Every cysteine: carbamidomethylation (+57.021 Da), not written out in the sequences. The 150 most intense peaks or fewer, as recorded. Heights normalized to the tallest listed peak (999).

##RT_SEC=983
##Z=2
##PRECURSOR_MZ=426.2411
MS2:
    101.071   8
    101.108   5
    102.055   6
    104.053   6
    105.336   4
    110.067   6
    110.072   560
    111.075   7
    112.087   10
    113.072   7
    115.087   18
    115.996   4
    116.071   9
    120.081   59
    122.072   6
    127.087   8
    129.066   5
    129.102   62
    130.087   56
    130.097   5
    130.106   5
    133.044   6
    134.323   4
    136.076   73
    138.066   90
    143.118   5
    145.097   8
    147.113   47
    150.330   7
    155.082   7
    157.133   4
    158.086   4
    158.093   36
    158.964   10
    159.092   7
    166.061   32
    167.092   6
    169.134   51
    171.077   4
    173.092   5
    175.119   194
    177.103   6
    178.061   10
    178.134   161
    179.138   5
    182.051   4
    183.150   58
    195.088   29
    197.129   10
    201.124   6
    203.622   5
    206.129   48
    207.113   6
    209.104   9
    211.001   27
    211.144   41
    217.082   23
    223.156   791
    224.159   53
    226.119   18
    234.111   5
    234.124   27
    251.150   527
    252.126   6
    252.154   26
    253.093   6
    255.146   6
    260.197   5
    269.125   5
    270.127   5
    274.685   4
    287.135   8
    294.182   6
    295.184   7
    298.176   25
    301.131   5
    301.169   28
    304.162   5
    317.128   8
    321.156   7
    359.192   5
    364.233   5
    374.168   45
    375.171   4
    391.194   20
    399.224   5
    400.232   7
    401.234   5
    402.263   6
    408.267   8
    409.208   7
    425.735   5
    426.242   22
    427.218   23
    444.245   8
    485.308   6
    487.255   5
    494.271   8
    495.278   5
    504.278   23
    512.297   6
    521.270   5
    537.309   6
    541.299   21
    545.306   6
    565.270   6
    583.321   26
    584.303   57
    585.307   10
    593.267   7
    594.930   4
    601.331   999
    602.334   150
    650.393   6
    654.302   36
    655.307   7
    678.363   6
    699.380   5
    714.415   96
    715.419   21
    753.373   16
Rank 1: HLPLSER, 99%
Chemical formula: C37H62N12O11
Calculated mass: 850.4661 Da
Precursor error: +1.8 ppm
Share of listed intensity explained: 75%
Protein match: Heterogeneous nuclear ribonucleoprotein U-like protein 1 (HNRNPUL1, Q9BUJ2)
Residues: 402-408
Observed mass: 850.468 Da
Fragment ions:
601.331,y5
223.156,a2
110.072,imm. H
251.150,b2
175.119,y1
602.334,y5 iso1
714.415,y6
183.150,int LP-CO
584.303,y5-NH3
224.159,a2 iso1
374.168,y3-NH3
211.144,int LP
158.093,y1-NH3
301.169,y5++
252.154,b2 iso1
583.321,y5-H2O
298.176,int PLS
217.082,int SE
504.278,y4
427.218,int PLSE
426.242,precursor++
715.419,y6 iso1
391.194,y3
585.307,y5-NH3 iso1
112.087,imm. R-NH3
287.135,y2-NH3
111.075,imm. H iso1
201.124,int LS
102.055,imm. E
487.255,y4-NH3
304.162,y2
375.171,y3-NH3 iso1

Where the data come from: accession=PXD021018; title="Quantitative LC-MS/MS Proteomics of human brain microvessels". The sample derives from Homo sapiens. Sample details: material: brain microvessels; extract: tryptic peptides (FASP). Proteins were subjected to digestion with trypsin. Acquisition: HCD on Q Exactive HF.